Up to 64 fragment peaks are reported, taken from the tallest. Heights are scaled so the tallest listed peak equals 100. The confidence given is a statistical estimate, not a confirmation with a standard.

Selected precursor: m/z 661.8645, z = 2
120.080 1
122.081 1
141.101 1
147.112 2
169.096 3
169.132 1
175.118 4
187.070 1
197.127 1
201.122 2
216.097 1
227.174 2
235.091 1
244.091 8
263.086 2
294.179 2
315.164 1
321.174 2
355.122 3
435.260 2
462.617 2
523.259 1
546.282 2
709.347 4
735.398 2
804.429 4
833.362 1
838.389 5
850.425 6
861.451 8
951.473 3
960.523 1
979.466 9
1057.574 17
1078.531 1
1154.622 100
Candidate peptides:
1. PAPPVGPALGQYR - secure
Modified residues: none
Precursor error: +0.1 ppm
Intensity explained: 68%
Bonds covered: 7 of 12
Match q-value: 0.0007
Source protein: Large ribosomal subunit protein uL11m (AXX17_At4g40520, A0A384KJP0)
Protein's organism: Arabidopsis thaliana
Neutral mass: 1321.714 Da
Order not fixed by the main ion series: P1-A2, P7-L9, G10-Y12
Fragment annotation:
141.101  a2
169.096  b2
169.132  internal PV-CO
175.118  y1
197.127  internal PV
294.179  internal PPV
523.259  y4
804.429  y7
861.451  y8
960.523  y9
1057.574  y10
1154.622  y11

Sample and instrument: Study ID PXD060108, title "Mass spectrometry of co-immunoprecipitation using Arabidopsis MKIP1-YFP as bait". The sample is from Arabidopsis thaliana. Recorded for this sample: strain: Col-0; extract: anti-YFP co-immunoprecipitate. Digestion enzyme: trypsin. Tandem mass spectra were obtained on Q Exactive. Fragment peaks have been charge-reduced to 1+ wherever their charge could be determined.